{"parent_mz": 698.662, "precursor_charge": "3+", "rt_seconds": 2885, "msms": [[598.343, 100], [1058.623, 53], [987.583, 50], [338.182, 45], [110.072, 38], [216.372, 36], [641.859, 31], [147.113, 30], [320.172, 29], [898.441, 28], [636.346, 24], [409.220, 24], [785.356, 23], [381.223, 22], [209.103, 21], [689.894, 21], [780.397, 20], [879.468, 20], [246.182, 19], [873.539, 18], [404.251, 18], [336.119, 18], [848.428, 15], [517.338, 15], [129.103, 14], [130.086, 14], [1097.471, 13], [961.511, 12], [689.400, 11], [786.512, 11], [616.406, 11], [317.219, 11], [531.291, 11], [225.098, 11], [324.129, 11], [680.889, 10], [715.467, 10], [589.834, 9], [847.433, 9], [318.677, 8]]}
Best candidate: ALAHYDNIVCQDDPSAPHK (90%)
Molecular formula: C90H136N26O30S
Share of listed intensity explained: 24%
Bonds covered: 6 of 18
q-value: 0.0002
From protein: Chondroitin sulfate proteoglycan 5 (Cspg5, Q71M36)
Location: 503-521
Taxon: Mus musculus
Precursor neutral mass: 2092.964 Da
Residues whose order the peaks leave open: A1-N7, C10-D13, P14-A16, P17-H18
Assignments:
147.113	y1
381.223	y3
636.346	y6
318.677	y6^2+
1097.471	y10
785.356	b7
898.441	b8
129.103	y1-H2O
130.086	y1-NH3
110.072	imm H
Likely co-fragmented peptide: LSHANSAVVLSAVK, charge 2, m/z 698.40; its peaks: y2 246.182, y3 317.219, b3 338.182, y4 404.251, b4 409.220, y5 517.338, y6 616.406, y7 715.467, b8 780.397, y8 786.512, y9 873.539, b9 879.468, y10 987.583, y11 1058.623

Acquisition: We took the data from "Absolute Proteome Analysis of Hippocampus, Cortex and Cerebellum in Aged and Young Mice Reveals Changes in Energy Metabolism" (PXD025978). Taxon: Mus musculus. Experimental condition: strain: C57BL/10J; extract: SDS lysate, MED FASP LysC and trypsin digest. Proteolysis was carried out with trypsin. Tandem mass spectra were obtained on Q Exactive HF by means of HCD fragmentation.